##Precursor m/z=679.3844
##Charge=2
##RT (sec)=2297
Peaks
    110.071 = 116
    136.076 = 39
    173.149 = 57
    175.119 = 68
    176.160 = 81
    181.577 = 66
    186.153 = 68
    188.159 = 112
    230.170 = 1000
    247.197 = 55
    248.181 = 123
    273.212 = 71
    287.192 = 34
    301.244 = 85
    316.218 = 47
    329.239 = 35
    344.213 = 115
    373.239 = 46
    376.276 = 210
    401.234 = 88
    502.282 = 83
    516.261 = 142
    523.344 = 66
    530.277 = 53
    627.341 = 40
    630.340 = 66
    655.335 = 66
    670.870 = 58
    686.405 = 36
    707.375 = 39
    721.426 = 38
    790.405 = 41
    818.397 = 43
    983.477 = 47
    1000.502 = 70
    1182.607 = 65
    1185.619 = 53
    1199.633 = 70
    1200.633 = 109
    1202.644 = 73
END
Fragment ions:
376.276	y1
523.344	y2
686.405	y3
344.213	b1
401.234	b2
516.261	b3
655.335	b4-NH3
818.397	b5-NH3
316.218	a1
373.239	a2
670.870	parent-NH3^2
136.076	Imm-Y
230.170	whole tag
Candidate sequences:
1) (tmt)-NGDRYFK(tmt) (99%)
Modified residues: a TMT 6/10/11-plex tag on the N-terminus and a TMT 6/10/11-plex tag on K7
Molecular formula: C56[13C]8H98N14[15N]2O16
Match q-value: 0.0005
Neutral mass: 1356.754 Da

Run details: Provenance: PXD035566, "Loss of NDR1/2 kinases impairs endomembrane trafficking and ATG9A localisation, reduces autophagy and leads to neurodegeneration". In terms of species, the sample is from Mus musculus. Conditions of this sample: strain: C57BL/6J background; material: hippocampus; time: postnatal day 20; extract: total proteome (phospho-enrichment flow-through), high-pH reversed-phase fraction; tmt mix: 5 control and 5 Ndr1/2 double knockout hippocampi; fraction: high-pH fraction 4. Digestion: trypsin. Measured on Orbitrap Eclipse (HCD).